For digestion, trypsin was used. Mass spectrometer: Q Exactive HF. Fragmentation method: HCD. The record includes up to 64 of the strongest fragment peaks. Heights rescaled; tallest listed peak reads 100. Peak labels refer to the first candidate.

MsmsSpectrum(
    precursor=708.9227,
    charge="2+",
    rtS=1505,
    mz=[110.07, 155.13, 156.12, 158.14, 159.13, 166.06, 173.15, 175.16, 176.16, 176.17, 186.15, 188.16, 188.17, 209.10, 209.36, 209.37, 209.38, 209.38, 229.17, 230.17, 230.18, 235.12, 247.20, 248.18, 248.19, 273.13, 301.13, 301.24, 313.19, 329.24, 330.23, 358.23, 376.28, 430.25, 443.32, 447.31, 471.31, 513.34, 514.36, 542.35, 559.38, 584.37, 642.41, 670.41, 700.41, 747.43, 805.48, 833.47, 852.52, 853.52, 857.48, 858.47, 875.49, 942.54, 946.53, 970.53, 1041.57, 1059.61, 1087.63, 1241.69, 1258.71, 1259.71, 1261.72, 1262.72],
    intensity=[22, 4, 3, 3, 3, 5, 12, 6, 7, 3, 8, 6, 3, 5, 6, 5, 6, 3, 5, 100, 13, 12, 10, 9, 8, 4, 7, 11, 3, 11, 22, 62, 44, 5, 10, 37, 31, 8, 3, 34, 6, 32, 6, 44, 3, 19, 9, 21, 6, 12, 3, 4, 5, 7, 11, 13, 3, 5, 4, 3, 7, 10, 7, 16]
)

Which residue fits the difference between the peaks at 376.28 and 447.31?
The two peaks differ by 71.03; this matches alanine (A), residue mass 71.04.

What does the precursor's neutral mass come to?
Subtract 1.00728 from the m/z and multiply the result by 2: 1415.831 Da.

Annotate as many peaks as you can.
376.28 is y1+ +K[+229.1629]; 447.31 is y2+ +A; 584.37 is y3+ +H; 747.43 is y4+ +Y; 875.49 is y5+ +Q; 946.53 is y6+ +A; 1059.61 is y7+ +L; 358.23 is b1+ +[+229.1629]-Q; 471.31 is b2+ +L; 542.35 is b3+ +A; 670.41 is b4+ +Q; 833.47 is b5+ +Y; 970.53 is b6+ +H; 1041.57 is b7+ +A; 858.47 is y5-NH3+; 330.23 is a1+; 443.32 is a2+; 514.36 is a3+; 642.41 is a4+; 805.48 is a5+; 942.54 is a6+; 700.41 is p-NH3++; 209.10 is HA internal; 273.13 is YH-CO internal; 301.13 is YH internal; 313.19 is LAQ internal; 110.07 is immonium H; 230.17 is tag ion

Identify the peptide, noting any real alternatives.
{"[+229.1629]-QLAQYHAK[+229.1629]": "99%"}

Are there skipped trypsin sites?
Zero missed sites.

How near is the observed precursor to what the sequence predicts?
The m/z should be 708.9218 in theory, so the error is +1.2 ppm.